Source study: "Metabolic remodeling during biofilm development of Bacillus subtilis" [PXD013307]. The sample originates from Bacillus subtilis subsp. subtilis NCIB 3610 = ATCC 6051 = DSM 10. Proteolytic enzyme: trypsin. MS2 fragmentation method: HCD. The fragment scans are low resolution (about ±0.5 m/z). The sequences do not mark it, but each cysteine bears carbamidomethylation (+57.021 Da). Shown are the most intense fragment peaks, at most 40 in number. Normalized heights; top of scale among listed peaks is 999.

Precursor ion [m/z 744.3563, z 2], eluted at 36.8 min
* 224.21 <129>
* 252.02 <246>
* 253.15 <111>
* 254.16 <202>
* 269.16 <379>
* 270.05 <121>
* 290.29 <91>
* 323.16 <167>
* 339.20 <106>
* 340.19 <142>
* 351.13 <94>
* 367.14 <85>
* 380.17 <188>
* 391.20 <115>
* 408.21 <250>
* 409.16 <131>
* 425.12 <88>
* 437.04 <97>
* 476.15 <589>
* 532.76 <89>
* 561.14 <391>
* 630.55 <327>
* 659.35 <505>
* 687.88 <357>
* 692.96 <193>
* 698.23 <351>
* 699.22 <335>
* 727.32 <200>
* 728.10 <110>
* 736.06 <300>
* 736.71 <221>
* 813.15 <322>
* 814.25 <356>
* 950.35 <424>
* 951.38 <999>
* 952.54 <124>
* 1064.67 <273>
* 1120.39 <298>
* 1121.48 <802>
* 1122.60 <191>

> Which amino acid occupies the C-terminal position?
That is arginine (R).

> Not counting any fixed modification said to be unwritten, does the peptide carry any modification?
No, nothing to report.

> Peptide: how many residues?
13 residues in total.

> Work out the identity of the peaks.
| m/z | ion |
|---|---|
| 437.04 | y_3 +FDR |
| 698.23 | y_5 +NF |
| 813.15 | y_6 +D |
| 950.35 | y_7 +H |
| 476.15 | y_7++ |
| 1120.39 | y_9 +GI |
| 561.14 | y_9++ |
| 269.16 | b_3 +NGP |
| 425.12 | b_5 +VG |
| 252.02 | b_3-NH3 |
| 351.13 | b_4-NH3 |
| 408.21 | b_5-NH3 |
| 340.19 | a_4 |

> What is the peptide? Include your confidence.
{"NGPVGIHDNFFDR": "99%"}

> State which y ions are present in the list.
y3, y5, y6, y7 and y9.